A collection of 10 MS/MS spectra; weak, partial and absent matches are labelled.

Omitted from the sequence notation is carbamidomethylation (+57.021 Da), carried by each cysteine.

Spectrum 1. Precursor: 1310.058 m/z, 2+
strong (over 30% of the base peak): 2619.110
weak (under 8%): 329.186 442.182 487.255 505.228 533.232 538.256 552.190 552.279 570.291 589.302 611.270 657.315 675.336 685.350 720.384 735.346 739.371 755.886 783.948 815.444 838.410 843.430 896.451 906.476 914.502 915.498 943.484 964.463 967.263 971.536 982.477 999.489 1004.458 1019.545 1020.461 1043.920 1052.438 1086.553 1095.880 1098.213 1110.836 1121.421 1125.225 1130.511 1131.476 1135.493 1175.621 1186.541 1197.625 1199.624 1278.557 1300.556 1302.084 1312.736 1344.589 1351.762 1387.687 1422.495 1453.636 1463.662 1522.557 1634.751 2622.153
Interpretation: GISTSAASPAVGTVGMDM[+15.9949]DEDDDFSK (about even, 45%); or GISTSAASPAVGTVGM[+15.9949]DMDEDDDFSK (less likely, 15%)
Same sequence; the site is what is uncertain.
Observed mass: 2618.101 Da
Fragment ions for the first candidate: b7-H2O 570.29, y5 611.27, b8-H2O 657.32, b8 675.34, b10 843.43, b14 1199.62, b16 1387.69, precursor 2619.11

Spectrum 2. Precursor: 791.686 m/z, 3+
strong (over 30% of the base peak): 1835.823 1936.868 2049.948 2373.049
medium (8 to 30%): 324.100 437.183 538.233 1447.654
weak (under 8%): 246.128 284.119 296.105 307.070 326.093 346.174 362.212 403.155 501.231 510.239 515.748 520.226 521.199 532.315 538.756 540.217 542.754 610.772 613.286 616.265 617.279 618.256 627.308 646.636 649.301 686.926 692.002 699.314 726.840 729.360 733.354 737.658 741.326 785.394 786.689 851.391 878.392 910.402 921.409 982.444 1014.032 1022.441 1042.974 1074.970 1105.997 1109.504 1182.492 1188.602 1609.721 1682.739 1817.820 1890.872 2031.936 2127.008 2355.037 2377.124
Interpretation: HILEDSCAELGESKEHM[+15.9949]ESR (about even, 60%)
Observed mass: 2372.036 Da
Fragment ions: y8-H2O++ 501.23, y8++ 510.24, y4-H2O 520.23, y4-NH3 521.20, y4 538.23, b11++ 613.29, y19-H2O++ 1109.50, y12 1447.65, b16-H2O 1817.82, b16 1835.82, precursor 2373.05

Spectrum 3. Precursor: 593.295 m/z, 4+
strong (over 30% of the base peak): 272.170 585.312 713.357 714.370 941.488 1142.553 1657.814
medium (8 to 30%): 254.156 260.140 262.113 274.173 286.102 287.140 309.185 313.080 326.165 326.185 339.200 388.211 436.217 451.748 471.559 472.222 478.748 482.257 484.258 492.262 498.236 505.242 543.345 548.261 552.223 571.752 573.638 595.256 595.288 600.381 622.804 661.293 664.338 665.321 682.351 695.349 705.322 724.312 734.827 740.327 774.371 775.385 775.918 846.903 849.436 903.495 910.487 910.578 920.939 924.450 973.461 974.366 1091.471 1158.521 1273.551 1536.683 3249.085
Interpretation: KMPDLQLDWTFEEPPRDPR (highly likely, 90%)
PTMs: none
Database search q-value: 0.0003
From protein: Vinexin (SORBS3, O60504)
Observed mass: 2369.151 Da
Fragment ions: b2 260.14, y2 272.17, b4 472.22, b5 585.31, b6-H2O 695.35, b6 713.36, y7-NH3 849.44, b8-NH3 924.45, b8 941.49, y9 1142.55, y13 1657.81

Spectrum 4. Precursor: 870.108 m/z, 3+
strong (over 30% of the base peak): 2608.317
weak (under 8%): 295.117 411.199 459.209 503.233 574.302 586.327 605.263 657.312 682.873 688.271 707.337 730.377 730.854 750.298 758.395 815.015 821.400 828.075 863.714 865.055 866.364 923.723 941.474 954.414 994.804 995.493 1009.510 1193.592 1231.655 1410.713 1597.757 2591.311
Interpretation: ARPEFTLPVHFYGHVEHTSQGAK (about even, 60%)
Observed mass: 2607.302 Da
Fragment ions: y12++ 657.31, y13++ 730.85, b13++ 758.40, b17++ 1009.51, y14 1597.76, precursor 2608.32

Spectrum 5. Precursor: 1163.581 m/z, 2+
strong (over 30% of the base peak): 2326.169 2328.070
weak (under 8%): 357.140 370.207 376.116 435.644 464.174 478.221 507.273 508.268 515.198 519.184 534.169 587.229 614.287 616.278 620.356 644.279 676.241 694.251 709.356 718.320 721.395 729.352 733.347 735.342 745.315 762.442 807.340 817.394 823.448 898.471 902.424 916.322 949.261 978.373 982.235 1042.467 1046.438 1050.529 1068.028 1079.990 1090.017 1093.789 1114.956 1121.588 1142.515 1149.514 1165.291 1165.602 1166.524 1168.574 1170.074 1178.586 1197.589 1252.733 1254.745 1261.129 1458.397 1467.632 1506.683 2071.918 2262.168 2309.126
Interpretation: LQGAHLTSILSHEEQM[+15.9949]FVNR (about even, 60%); or EEFPLCALARYCLRAPFGR (less likely, 10%)
More than one sequence is compatible with the scan.
Observed mass: 2325.147 Da
Fragment ions for the first candidate: b4 370.21, b5 507.27, b6 620.36, b7 721.40, b19-NH3++ 1068.03, precursor 2326.17

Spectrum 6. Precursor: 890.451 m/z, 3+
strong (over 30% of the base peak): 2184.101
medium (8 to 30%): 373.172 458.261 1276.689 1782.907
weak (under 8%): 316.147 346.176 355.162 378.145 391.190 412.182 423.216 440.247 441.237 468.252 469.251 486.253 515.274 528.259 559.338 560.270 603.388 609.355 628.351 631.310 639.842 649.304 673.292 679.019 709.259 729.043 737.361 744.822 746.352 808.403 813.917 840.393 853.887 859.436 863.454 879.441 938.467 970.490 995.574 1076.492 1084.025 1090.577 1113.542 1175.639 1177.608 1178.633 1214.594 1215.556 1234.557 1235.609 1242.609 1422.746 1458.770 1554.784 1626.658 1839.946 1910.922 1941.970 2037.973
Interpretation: SLDGIPFTVDAGGLIHCIEDFHKK (about even, 60%)
Observed mass: 2668.331 Da
Fragment ions: b3 316.15, internal PFT 346.18, b4-H2O 355.16, b4 373.17, a5 458.26, b5-H2O 468.25, b5 486.25, internal DFHK 528.26, y4 559.34, internal PFTVD 560.27, internal PFTVDA 631.31, y17++ 970.49, y19-NH3++ 1084.03, y21++ 1177.61, y11-NH3 1422.75, y19 2184.10

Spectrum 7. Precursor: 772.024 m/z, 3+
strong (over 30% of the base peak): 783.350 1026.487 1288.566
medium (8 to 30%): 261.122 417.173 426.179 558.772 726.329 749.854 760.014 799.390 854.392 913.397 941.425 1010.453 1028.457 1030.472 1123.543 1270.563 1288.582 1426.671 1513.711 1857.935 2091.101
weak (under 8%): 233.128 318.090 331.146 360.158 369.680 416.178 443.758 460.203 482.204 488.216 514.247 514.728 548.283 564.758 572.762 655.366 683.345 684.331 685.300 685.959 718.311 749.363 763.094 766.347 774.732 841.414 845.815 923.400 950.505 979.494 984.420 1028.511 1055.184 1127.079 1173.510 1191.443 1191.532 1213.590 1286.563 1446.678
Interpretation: IDFVAHDDIPYSSAGSDDVYK (highly likely, 90%)
PTMs: none
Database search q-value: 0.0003
Observed mass: 2313.050 Da
Fragment ions: internal PY-CO 233.13, internal PY 261.12, y10++ 514.73, b6 683.35, y6 726.33, b14++ 766.35, y7 783.35, y8 854.39, b8 913.40, y9-H2O 923.40, y9 941.43, y10-H2O 1010.45, b9 1026.49, y10 1028.46, b10 1123.54, y11-H2O 1173.51, y11 1191.53, y12-H2O 1270.56, y12 1288.57, b14-H2O 1513.71

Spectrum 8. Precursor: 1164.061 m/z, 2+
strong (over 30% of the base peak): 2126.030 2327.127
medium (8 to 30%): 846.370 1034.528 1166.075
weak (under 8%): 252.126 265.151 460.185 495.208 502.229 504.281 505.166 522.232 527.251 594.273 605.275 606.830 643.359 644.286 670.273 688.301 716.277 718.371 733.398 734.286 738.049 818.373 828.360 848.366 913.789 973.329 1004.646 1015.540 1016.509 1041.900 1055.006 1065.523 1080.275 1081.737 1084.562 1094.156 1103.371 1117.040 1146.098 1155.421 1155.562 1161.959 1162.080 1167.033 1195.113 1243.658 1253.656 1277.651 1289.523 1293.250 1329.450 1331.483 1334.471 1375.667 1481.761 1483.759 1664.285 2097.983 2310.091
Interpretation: LDICGEGTPQATGFFEVMVAGK (about even, 60%)
Observed mass: 2326.107 Da
Fragment ions: b4 502.23, b6 688.30, y7 733.40, a8 818.37, b8-H2O 828.36, b8 846.37, y10 1084.56, precursor-NH3++ 1155.56, y14 1481.76, precursor 2327.13

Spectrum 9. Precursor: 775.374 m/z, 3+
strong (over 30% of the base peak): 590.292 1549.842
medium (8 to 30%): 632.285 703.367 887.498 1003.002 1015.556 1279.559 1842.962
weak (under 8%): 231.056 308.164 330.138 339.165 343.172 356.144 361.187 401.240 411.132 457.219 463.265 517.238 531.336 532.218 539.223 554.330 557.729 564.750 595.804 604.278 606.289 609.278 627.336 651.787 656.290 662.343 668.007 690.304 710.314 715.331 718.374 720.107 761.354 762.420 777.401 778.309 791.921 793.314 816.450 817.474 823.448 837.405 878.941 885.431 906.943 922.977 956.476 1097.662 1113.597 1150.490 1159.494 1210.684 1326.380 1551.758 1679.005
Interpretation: SAYCPYSHFPVGAALLTQEGR (highly likely, 90%)
PTMs: only the fixed ones
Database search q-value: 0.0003
From protein: Cytidine deaminase (CDA, P32320)
Observed mass: 2323.100 Da
Fragment ions: y3-H2O 343.17, y3 361.19, y5 590.29, internal PYSHF 632.29, y6 703.37, b13-H2O++ 710.31, y15++ 791.92, y7 816.45, y8 887.50, y10 1015.56, y17 1842.96

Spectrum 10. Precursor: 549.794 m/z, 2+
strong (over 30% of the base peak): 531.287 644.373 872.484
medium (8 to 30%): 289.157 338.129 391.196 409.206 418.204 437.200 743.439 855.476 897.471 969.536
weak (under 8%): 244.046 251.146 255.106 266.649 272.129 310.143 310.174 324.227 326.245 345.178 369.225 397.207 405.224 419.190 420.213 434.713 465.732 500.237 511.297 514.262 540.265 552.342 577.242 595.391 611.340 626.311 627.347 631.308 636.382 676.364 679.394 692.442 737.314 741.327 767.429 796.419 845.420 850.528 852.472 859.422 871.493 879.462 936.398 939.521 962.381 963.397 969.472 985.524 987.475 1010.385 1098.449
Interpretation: EPEVLLENR (almost certain, 99%)
PTMs: none
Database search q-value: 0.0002
From protein: Angiopoietin-related protein 2 (ANGPTL2, Q9UKU9)
Observed mass: 1097.573 Da
Fragment ions: internal VLL 326.25, y3 418.20, b4-H2O 437.20, y4-NH3 514.26, y4 531.29, internal PEVLL 552.34, y5-NH3 627.35, y5 644.37, y6 743.44, y7 872.48, y8 969.54

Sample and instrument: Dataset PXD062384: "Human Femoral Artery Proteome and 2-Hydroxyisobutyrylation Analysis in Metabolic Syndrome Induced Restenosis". The analysed material came from Homo sapiens. Proteolytic enzyme: trypsin. The data come from timsTOF Pro. The software merged each recognised isotope cluster into one peak at charge 1.